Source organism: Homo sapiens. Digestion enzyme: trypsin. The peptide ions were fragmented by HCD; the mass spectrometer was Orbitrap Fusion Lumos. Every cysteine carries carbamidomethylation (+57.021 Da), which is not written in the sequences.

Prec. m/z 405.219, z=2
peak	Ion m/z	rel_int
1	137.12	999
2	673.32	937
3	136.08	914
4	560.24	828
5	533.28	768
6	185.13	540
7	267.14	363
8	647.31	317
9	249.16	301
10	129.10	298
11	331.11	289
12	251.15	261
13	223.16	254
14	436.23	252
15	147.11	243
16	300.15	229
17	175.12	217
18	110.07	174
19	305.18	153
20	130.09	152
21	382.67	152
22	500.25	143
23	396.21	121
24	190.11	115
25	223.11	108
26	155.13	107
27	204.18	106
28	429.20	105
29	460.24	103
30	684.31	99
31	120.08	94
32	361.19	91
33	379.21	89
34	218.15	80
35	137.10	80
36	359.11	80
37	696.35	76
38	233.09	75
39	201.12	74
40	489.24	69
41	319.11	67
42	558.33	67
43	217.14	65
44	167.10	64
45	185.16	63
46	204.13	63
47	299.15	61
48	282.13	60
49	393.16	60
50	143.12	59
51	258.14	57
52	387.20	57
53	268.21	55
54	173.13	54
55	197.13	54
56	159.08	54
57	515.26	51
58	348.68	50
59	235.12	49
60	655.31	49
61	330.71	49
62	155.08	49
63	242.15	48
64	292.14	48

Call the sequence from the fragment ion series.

For precursor m/z 405.219 and charge 2+: neutral mass 808.423 Da.

The y-ion series, read from the C-terminus, with a start of 19.018 (water plus a proton):
y1 185.13: +166.11 = R(+10.01)
y2 242.15: +57.02 = G
y3 379.21: +137.06 = H
y4 436.23: +57.02 = G
y5 533.28: +97.05 = P
y6 696.35: +163.07 = Y
Remainder from the last y ion to MH+: 113.08 = L/I

Matched to IYPGHGR[Label:13C(6)15N(4)], 808.422 Da calc. The masses do not tell L from I, so that choice is not read from the ladders.

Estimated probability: 0.99
Annotation: 110.07 [imm. H], 136.08 [imm. Y], 185.13 [y1], 242.15 [y2], 249.16 [a2], 267.14 [y5 2+], 292.14 [internal PGH], 348.68 [y6 2+], 379.21 [y3], 396.21 [p-H2O 2+], 436.23 [y4], 533.28 [y5], 696.35 [y6]